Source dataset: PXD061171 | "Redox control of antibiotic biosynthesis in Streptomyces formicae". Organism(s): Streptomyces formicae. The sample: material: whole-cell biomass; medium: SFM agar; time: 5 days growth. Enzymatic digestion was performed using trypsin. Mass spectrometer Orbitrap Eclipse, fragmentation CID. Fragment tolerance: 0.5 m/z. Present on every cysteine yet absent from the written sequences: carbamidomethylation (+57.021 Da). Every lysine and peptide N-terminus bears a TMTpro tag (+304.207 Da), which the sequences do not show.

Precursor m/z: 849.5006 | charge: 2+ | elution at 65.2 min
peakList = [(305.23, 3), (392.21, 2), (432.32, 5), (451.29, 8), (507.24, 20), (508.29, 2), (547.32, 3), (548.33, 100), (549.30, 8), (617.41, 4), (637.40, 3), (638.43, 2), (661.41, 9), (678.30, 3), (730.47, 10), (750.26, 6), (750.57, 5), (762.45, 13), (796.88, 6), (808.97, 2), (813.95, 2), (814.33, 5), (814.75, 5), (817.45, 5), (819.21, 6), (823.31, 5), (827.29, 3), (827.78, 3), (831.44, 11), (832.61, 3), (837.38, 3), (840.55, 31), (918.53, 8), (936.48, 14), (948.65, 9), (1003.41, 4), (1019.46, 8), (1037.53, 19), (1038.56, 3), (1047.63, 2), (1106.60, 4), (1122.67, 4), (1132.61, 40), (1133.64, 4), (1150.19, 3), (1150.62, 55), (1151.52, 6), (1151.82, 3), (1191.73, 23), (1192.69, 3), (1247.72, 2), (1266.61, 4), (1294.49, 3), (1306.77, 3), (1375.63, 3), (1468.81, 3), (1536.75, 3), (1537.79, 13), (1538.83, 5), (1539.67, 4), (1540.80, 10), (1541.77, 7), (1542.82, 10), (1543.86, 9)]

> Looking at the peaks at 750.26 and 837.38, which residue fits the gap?
The gap equals 87.12 and corresponds to serine (S), which has a residue mass of 87.03.

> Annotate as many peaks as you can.
392.21: b1, 451.29: y1, 507.24: b2, 508.29: b2 M+1, 548.33: y2, 549.30: y2 M+1, 661.41: y3, 750.26: b5, 762.45: y4, 837.38: b6, 840.55: prec-H2O++, 918.53: b7-H2O, 936.48: b7, 948.65: y6, 1019.46: b8-H2O, 1037.53: b8, 1038.56: b8 M+1, 1047.63: y7, 1122.67: a9, 1132.61: b9-H2O, 1133.64: b9-H2O M+1, 1150.62: b9, 1151.52: b9 M+1, 1191.73: y9, 1192.69: y9 M+1, 1247.72: b10, 1306.77: y10

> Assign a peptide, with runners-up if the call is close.
- SDGSVSVTIPK [99%]

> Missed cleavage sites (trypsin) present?
It has none.